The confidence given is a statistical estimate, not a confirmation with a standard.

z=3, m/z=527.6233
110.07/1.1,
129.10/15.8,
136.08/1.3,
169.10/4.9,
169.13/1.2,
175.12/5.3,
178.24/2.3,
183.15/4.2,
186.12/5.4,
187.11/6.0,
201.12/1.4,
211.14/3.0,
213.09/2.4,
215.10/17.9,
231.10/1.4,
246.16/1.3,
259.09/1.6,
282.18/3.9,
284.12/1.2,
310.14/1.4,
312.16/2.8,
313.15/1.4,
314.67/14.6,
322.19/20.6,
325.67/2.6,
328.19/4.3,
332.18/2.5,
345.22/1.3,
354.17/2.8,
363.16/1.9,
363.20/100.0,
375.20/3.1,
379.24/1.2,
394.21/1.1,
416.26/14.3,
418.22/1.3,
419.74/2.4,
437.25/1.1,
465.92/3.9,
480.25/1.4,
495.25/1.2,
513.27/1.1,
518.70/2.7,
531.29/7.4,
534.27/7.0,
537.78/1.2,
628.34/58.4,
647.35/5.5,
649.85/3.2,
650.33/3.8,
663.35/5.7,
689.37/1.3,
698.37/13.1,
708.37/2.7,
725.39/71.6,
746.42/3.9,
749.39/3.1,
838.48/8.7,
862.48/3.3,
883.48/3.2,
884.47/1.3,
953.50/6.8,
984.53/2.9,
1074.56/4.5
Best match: GKPGGTVTHVIPDFR
Assignment confidence: almost certain, 99%
Mods: none
Chemical formula: C71H113N21O20
Calculated monoisotopic mass: 1579.8471 Da
Precursor mass error: +0.6 ppm
Backbone bonds with an ion: 9 of 14
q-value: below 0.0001
Protein match: FAD dependent oxidoreductase (Moth_1949, Q2RH42)
Position in protein: 571-585
Assignments: Imm-H = 110.07, b2-NH3 = 169.10, y1 = 175.12, b2 = 186.12, y2 = 322.19, b9++ = 418.22, y13+++ = 465.92, y4 = 534.27, y5 = 647.35, y12++ = 649.85, y13-H2O++ = 689.37, y6 = 746.42, y7 = 883.48, y8 = 984.53
Probably mixed in: VDLPPDAVAR (2+), giving b2 = 215.10, y2 = 246.16, b3 = 328.19, y3 = 345.22, y4 = 416.26, y5 = 531.29, y6 = 628.34, y7 = 725.39, y8 = 838.48, y9 = 953.50

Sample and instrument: Derived from Moorella thermoacetica ATCC 39073. The sample was digested using trypsin. Acquisition details: instrument Orbitrap Fusion Lumos, fragmentation HCD.